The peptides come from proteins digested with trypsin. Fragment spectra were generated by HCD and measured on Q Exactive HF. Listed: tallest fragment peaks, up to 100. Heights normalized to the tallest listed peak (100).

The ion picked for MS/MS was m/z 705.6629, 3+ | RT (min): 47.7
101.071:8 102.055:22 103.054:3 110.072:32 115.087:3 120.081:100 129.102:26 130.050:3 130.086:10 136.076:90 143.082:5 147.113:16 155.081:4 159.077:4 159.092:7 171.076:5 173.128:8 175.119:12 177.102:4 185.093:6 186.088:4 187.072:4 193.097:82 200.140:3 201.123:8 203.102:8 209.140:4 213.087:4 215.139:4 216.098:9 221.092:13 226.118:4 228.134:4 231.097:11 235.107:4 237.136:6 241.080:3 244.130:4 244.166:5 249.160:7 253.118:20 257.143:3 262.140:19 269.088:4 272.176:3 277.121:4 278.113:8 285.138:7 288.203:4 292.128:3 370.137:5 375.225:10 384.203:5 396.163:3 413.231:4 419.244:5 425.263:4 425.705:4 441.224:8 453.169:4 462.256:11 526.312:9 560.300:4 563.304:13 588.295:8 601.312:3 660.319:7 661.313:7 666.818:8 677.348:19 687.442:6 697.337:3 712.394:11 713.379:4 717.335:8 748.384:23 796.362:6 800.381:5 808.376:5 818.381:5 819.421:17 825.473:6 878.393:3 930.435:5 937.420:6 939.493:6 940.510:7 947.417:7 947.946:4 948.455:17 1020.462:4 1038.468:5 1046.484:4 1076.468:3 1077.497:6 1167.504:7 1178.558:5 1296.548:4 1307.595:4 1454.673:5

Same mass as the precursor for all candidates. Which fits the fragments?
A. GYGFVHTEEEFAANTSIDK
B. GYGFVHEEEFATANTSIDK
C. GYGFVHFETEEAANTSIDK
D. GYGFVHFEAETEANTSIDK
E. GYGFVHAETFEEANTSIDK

C

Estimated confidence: 99%
Identified fragments:
imm F	120.081
imm Y	136.076
a(2)	193.097
imm H	110.072
y(1)-H2O	129.102
y(7)	748.384
imm E	102.055
y(2)	262.140
y(6)	677.348
y(8)	819.421
y(9)	948.455
y(1)	147.113
b(2)	221.092
y(5)	563.304
int ET	231.097
y(4)	462.256
y(1)-NH3	130.086
y(3)	375.225
int NT	216.098
int GFVH	441.224
int SI	201.123
int ET-CO	203.102
b(3)	278.113
int SI-CO	173.128
b(6)	661.313
y(6)-NH3	660.319
b(10)	1167.504
int VH	237.136
b(8)	937.420
y(10)	1077.497
y(14)++	796.362
b(9)	1038.468
int FVH	384.203
b(7)	808.376
y(11)	1178.558
y(13)	1454.673
int AA	143.082
b(9)-H2O	1020.462
int ET-H2O	213.087
y(12)	1307.595
y(17)++	947.946
int FE	277.121
b(11)	1296.548
int AN	186.088
y(2)-H2O	244.130
int VH-CO	209.140
int AA-CO	115.087